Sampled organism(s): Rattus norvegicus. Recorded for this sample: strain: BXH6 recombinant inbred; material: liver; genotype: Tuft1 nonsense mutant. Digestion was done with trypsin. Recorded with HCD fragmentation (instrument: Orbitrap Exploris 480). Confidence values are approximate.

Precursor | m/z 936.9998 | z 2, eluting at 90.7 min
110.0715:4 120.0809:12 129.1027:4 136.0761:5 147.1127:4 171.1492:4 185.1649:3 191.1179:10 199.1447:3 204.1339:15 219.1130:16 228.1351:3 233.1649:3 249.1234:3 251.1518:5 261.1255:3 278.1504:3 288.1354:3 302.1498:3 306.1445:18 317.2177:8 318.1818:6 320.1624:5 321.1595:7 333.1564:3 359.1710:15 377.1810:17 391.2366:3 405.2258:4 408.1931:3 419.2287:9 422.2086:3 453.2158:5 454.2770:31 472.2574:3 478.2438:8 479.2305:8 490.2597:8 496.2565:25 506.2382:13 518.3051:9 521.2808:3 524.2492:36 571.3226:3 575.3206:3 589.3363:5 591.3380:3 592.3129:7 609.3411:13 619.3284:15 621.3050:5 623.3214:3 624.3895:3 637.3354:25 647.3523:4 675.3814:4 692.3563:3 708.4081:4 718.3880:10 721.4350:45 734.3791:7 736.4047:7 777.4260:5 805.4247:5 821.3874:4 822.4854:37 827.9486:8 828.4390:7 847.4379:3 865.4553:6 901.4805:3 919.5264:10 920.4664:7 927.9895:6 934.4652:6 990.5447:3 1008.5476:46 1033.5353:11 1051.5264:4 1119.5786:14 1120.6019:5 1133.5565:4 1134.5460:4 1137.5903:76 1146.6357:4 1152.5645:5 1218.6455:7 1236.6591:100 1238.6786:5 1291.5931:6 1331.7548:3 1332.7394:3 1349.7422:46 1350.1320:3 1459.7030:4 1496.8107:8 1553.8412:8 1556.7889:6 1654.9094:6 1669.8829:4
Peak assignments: 110.0715 is H immonium | 120.0809 is F immonium | 129.1027 is y1-H2O | 147.1127 is y1 | 191.1179 is a2 | 204.1339 is y2 | 219.1130 is b2 | 249.1234 is FT internal | 251.1518 is IH internal | 288.1354 is FTG-H2O internal | 302.1498 is b3-H2O | 306.1445 is FTG internal | 317.2177 is y3 | 318.1818 is GFI internal | 320.1624 is b3 | 359.1710 is b4-H2O | 377.1810 is b4 | 405.2258 is PGIH internal | 419.2287 is TGFI internal | 453.2158 is FTGF internal | 454.2770 is y4 | 496.2565 is y10-NH3²⁺ | 506.2382 is b5-H2O | 524.2492 is b5 | 609.3411 is a6 | 619.3284 is b6-H2O | 624.3895 is y6 | 637.3354 is b6 | 675.3814 is y13²⁺ | 708.4081 is a7 | 718.3880 is b7-H2O | 721.4350 is y7 | 736.4047 is b7 | 777.4260 is y15²⁺ | 822.4854 is y8 | 827.9486 is y16²⁺ | 847.4379 is b8-H2O | 865.4553 is b8 | 901.4805 is y17²⁺ | 920.4664 is y9-NH3 | 927.9895 is parent-H2O²⁺ | 990.5447 is y10-H2O | 1008.5476 is y10 | 1051.5264 is b10 | 1119.5786 is y11-H2O | 1134.5460 is b11-H2O | 1137.5903 is y11 | 1152.5645 is b11 | 1218.6455 is y12-H2O | 1236.6591 is y12 | 1331.7548 is y13-H2O | 1332.7394 is y13-NH3 | 1349.7422 is y13 | 1496.8107 is y14 | 1553.8412 is y15 | 1556.7889 is b15 | 1654.9094 is y16 | 1669.8829 is b16
Top candidate: AFTGFIVEADTPGIHIGK
Match probability: 0.99
Error: +3.7 ppm
Intensity explained: 80%
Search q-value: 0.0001
From protein: Medium-chain specific acyl-CoA dehydrogenase, mitochondrial (Acadm, P08503)
Location: 218-235